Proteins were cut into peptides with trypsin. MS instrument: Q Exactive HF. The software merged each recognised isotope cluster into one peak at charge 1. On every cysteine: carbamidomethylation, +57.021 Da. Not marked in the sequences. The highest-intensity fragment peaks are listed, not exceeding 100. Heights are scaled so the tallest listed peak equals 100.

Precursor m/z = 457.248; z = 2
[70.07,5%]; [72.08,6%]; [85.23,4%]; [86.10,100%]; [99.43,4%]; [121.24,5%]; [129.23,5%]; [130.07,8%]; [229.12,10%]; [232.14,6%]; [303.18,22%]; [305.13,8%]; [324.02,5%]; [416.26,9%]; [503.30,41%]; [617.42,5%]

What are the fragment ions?
y2 +GR at 232.14 | y3 +A at 303.18 | y4 +I at 416.26 | y5 +S at 503.30 | immonium L/I at 86.10

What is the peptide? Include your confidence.
(-17.03)-QWLSIAGR - almost certain, 99%

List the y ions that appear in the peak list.
y2, y3, y4 and y5.

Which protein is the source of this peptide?
Putative signalling cascade component (pro40, Q6KCN9), residues 853 to 860.